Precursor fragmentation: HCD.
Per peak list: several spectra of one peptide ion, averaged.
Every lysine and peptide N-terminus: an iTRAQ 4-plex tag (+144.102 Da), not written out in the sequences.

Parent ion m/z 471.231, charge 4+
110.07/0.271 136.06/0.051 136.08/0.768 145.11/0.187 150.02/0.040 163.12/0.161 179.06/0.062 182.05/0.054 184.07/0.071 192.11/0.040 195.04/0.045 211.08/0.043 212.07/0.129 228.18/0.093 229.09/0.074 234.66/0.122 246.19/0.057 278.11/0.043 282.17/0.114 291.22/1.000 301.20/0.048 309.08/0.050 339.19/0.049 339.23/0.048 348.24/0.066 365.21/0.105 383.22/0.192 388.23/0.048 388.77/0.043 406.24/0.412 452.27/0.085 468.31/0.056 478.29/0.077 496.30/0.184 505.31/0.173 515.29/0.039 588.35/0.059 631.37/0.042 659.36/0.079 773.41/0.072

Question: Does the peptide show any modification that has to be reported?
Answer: Yes, list oxidation on M10.

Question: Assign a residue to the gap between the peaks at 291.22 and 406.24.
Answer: The gap equals 115.02 and corresponds to aspartate (D), which has a residue mass of 115.03.

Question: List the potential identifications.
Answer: HTLYNNNNDM[Oxidation]VDK (0.99)

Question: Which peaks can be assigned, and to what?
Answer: imm H 110.07, imm Y 136.08, whole tag 145.11, b2²⁺ 192.11, internal-NN 229.09, internal-YN 278.11, b1 282.17, y1 291.22, b2-H2O 365.21, b2 383.22, y2-H2O 388.23, y2 406.24, a3 468.31, b3-H2O 478.29, b3 496.30, y3 505.31, y4-CH4SO 588.35, a4 631.37, b4 659.36, b5 773.41

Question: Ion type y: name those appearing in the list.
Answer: y1, y2 and y3.